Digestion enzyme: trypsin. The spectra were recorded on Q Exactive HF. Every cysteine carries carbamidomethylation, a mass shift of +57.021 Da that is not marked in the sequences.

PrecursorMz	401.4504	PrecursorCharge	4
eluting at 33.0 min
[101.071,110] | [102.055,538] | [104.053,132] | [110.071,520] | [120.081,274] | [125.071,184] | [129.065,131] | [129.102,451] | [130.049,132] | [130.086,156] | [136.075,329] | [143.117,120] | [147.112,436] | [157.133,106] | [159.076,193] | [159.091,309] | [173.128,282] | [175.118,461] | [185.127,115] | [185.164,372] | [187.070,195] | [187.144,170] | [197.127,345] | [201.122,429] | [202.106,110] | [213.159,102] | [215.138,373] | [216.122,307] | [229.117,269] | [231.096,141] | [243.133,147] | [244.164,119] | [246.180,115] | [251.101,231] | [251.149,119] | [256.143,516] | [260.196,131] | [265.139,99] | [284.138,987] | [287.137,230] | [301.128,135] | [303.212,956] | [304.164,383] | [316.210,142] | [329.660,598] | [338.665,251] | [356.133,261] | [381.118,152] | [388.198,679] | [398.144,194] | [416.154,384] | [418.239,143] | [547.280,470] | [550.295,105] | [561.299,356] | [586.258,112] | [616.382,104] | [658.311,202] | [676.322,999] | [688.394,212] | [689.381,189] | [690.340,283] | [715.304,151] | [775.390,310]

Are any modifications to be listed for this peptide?
No, there is none to report.

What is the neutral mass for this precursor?
1601.772 Da, obtained as 4 × (m/z − 1.00728).

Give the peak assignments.
175.12	y1
303.21	y2
418.24	y3
547.28	y4
676.32	y5
338.67	y5++
775.39	y6
388.20	y6++
416.15	b3
586.26	b5
715.30	b6
265.14	y4-H2O++
658.31	y5-H2O
329.66	y5-H2O++
398.14	b3-H2O
251.10	a2
102.06	E immonium
110.07	H immonium
136.08	Y immonium

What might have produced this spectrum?
DYHIGELVEEDKR
How sure: confident
Next best: none in contention

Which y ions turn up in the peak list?
y1, y2, y3, y4, y5 and y6.

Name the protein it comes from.
Cytochrome b5 (LOC116288336, A0A6P8H6I2, Actinia tenebrosa), residues 77 to 89.

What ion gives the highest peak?
At m/z 676.322 the ion is y5, which denotes the last 5 residues (EEDKR), charge 1+.